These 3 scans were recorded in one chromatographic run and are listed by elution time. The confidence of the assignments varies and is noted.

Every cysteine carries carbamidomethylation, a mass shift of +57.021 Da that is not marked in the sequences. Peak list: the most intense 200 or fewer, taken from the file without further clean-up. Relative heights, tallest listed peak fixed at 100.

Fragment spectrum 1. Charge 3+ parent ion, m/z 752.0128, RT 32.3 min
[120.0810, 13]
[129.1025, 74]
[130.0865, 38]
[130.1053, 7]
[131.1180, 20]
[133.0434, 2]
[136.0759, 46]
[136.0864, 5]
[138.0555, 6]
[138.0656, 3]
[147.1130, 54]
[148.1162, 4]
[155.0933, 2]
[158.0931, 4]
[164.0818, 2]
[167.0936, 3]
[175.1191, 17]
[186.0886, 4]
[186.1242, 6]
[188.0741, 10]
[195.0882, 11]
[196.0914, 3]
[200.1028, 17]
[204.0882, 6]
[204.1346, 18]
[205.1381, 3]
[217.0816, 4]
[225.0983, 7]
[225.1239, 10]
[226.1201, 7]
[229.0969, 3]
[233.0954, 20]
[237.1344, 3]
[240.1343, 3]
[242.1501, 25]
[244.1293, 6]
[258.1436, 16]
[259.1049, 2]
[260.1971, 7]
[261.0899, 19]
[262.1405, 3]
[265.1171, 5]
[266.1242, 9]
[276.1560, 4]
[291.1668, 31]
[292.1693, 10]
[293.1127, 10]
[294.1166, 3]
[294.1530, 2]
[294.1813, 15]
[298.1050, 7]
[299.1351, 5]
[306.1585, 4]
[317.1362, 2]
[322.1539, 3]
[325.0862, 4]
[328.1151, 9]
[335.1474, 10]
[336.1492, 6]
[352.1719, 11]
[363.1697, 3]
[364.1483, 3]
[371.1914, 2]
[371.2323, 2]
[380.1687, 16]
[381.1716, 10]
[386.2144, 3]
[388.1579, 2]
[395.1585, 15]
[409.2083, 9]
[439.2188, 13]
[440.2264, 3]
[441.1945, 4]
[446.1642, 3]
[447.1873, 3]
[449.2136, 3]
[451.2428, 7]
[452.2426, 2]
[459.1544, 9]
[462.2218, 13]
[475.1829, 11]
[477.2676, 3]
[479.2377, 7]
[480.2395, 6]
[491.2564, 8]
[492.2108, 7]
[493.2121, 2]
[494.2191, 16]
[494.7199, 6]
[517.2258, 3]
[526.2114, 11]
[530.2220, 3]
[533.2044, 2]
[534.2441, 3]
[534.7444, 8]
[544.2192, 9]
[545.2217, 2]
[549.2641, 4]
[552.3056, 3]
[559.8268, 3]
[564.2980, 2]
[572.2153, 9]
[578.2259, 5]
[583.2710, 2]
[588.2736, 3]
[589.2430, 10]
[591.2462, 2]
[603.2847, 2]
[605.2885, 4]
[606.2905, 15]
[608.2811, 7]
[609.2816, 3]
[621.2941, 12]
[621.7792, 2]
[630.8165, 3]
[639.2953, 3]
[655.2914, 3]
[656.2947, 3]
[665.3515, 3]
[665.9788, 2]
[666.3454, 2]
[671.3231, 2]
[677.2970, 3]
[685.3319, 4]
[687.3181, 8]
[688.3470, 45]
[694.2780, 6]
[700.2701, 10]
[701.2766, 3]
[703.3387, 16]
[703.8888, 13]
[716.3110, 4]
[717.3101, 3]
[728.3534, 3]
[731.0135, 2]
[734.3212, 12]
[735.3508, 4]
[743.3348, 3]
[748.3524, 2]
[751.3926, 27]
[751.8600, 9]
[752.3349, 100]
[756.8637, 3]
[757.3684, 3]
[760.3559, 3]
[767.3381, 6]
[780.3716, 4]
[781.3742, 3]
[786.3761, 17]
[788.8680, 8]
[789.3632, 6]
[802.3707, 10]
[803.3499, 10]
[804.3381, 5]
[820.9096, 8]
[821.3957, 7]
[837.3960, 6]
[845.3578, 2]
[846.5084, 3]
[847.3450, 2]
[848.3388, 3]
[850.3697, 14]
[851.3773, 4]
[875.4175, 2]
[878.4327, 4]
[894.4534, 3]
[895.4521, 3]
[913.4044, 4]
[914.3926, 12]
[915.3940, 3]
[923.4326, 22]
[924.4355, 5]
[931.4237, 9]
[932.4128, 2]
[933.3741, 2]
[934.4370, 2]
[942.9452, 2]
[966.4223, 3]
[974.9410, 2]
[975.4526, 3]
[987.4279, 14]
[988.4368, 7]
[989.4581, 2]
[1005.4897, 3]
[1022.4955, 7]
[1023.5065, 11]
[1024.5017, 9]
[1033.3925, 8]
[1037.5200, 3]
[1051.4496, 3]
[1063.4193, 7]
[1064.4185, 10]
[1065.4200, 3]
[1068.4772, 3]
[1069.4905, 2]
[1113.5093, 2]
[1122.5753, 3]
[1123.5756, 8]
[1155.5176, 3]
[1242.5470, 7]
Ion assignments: 242.1501 [b2] | 175.1191 [y1] | 703.3387 [y7-CH4SO] | 494.2191 [y9-CH4SO^2+] | 987.4279 [y9-CH4SO] | 850.3697 [y8-CH4SO] | 120.0810 [imm. F] | 526.2114 [y9^2+] | 225.1239 [b2-NH3] | 491.2564 [y5] | 988.4368 [y9-CH4SO iso1] | 494.7199 [y9-CH4SO^2+ iso1] | 767.3381 [y7] | 735.3508 [b13-H2O^2+] | 158.0931 [y1-NH3] | 851.3773 [y8-CH4SO iso1] | 728.3534 [b7] | 371.1914 [b3] | 989.4581 [b9] | 875.4175 [b8]
Sequence: LQEDKGGFNTIHM[+15.9949]M[+15.9949]ETSGAR (confidence 0.50)
Likely co-fragmented peptide: ANGHVEIDTSSVSGK, charge 2, m/z 750.87; its peaks: 147.1130 [y1] | 186.0886 [b2] | 204.1346 [y2] | 291.1668 [y3] | 380.1687 [b4] | 477.2676 [y5] | 479.2377 [b5] | 564.2980 [y6] | 608.2811 [b6] | 665.3515 [y7] | 780.3716 [y8] | 1022.4955 [y10]

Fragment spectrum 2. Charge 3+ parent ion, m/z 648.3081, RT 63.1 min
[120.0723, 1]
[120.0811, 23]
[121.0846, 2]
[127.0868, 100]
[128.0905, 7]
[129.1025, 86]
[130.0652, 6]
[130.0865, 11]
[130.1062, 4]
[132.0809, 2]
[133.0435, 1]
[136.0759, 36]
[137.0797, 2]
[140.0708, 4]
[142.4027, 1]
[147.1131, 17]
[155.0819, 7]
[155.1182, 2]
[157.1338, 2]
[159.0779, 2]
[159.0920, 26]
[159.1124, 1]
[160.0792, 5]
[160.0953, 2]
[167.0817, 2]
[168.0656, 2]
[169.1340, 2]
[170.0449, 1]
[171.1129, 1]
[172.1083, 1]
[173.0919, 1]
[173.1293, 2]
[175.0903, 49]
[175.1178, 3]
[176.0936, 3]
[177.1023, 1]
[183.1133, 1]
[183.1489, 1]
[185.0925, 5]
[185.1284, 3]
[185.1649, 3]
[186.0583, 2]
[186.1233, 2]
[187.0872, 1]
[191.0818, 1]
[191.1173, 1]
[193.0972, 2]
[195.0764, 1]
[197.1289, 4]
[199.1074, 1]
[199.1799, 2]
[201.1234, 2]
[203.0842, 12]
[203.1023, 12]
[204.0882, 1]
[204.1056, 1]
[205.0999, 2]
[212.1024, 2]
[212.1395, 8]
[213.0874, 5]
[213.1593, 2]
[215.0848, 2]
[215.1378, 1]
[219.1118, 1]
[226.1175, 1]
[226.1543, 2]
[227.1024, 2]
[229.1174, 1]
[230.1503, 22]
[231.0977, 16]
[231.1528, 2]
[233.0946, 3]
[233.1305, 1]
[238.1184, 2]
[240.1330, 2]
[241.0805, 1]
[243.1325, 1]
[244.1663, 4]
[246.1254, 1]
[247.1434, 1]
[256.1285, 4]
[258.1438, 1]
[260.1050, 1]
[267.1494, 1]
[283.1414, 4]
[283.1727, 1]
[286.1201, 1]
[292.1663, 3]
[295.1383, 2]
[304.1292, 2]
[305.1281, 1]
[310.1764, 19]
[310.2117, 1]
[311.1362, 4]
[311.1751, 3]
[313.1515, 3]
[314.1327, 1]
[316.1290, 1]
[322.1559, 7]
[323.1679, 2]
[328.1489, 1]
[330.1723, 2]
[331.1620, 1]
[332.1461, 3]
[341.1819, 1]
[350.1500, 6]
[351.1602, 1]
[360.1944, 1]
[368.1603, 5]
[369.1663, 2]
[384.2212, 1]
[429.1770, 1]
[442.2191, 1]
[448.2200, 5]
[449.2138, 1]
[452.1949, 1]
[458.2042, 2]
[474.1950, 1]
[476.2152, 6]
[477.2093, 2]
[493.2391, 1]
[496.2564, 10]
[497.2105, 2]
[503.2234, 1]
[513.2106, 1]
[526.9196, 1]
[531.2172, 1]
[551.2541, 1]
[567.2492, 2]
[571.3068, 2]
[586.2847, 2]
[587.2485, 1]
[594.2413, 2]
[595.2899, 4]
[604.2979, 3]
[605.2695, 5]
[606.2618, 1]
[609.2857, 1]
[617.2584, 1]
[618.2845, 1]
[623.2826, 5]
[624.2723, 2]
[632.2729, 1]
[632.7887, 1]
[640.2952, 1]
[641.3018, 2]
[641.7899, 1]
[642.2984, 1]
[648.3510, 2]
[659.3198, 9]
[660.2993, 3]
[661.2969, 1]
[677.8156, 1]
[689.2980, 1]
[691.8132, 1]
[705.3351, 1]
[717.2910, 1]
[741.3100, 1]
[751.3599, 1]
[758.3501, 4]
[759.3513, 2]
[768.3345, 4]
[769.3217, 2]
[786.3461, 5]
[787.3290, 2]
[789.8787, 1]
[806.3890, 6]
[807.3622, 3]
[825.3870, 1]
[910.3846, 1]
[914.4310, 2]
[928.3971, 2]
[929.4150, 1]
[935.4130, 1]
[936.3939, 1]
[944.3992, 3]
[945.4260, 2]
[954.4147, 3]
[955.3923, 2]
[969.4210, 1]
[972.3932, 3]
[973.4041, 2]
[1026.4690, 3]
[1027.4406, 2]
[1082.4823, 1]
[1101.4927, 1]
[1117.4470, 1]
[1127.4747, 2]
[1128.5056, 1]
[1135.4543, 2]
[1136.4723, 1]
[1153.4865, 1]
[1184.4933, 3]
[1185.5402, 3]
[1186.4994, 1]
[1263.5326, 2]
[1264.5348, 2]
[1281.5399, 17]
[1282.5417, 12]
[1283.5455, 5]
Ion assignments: 129.1025 [y1-H2O] | 175.0903 [a2] | 136.0759 [imm. Y] | 159.0920 [imm. W] | 120.0811 [imm. F] | 310.1764 [y2] | 147.1131 [y1] | 203.0842 [b2] | 130.0865 [y1-NH3] | 496.2564 [y3] | 659.3198 [y4] | 476.2152 [int(PGTGY)] | 806.3890 [y5] | 623.2826 [int(PGTGYF)] | 368.1603 [int(GYF)] | 130.1062 [y1-H2O iso1] | 256.1285 [int(PGT)] | 1026.4690 [y7] | 313.1515 [int(PGTG)] | 292.1663 [y2-H2O] | 332.1461 [int(TET)] | 176.0936 [a2 iso1] | 137.0797 [imm. Y iso1] | 238.1184 [int(PGT-H2O)] | 160.0953 [imm. W iso1] | 641.3018 [y10^2+] | 304.1292 [b3] | 121.0846 [imm. F iso1] | 369.1663 [int(GYF) iso1] | 314.1327 [int(TET-H2O)] | 286.1201 [b3-H2O] | 513.2106 [int(YWY)] | 204.0882 [b2 iso1] | 632.7887 [y10-NH3^2+]
Sequence: AMTETKPGTGYFYWYK (confidence 0.98)
Organism: Treponema denticola

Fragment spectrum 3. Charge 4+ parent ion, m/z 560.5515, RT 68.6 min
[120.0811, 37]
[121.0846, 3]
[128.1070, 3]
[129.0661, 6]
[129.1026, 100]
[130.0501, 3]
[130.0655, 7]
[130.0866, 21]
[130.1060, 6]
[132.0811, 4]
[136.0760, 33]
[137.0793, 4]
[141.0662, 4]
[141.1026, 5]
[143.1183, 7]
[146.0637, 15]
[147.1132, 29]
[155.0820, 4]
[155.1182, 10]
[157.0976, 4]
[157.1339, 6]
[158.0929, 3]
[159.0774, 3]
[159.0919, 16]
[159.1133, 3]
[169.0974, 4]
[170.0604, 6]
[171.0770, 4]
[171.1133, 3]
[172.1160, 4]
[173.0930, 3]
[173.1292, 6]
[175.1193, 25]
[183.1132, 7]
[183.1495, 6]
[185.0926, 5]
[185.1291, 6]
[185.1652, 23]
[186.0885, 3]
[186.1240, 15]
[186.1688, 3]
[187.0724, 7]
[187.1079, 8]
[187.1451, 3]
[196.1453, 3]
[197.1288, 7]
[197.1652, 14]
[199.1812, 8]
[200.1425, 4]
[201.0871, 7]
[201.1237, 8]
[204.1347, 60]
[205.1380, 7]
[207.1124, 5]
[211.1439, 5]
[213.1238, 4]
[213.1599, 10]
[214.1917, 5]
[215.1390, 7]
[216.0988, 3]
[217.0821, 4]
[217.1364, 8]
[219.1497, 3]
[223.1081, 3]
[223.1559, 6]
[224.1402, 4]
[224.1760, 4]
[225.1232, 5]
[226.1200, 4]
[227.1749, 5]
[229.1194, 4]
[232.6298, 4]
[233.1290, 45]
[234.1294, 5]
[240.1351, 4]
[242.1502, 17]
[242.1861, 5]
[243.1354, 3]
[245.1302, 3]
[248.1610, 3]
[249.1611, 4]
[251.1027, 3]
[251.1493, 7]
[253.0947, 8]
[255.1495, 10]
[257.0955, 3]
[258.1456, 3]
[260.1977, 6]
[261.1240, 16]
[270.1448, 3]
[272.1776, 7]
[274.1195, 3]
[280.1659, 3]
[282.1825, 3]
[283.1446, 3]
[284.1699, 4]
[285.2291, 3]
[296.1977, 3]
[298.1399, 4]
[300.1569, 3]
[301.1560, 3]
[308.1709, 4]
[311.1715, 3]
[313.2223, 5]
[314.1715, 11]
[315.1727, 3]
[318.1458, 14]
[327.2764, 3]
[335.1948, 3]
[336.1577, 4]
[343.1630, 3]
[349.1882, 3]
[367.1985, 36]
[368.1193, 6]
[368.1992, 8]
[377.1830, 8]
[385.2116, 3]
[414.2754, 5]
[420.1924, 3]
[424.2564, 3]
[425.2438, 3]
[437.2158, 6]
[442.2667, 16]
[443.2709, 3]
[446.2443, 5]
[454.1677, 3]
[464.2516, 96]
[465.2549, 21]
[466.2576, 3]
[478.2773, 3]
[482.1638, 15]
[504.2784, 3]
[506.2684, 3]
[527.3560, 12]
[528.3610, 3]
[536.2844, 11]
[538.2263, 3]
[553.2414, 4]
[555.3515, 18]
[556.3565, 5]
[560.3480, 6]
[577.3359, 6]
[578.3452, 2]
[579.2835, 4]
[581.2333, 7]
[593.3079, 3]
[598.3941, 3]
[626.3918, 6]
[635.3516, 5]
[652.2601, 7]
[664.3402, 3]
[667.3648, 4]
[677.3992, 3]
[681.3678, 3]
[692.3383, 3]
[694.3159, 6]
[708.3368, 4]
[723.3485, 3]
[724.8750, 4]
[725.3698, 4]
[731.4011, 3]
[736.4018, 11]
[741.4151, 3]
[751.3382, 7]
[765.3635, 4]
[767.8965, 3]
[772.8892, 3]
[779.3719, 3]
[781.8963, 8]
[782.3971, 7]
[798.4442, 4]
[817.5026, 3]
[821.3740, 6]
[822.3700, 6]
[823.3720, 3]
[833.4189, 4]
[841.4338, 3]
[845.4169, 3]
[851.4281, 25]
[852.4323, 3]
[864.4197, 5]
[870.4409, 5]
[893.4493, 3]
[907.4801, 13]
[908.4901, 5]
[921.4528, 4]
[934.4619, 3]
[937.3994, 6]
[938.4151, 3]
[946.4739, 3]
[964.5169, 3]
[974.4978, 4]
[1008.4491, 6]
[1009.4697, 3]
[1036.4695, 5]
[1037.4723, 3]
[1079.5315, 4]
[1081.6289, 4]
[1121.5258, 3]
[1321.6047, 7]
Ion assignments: none made
Sequence: no peptide assigned

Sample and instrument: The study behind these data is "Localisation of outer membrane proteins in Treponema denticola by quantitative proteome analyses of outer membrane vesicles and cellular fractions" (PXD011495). Sample species: Treponema denticola ATCC 35405. Sample details: strain: ATCC 35405. Protease used: trypsin. Acquired on Q Exactive with HCD.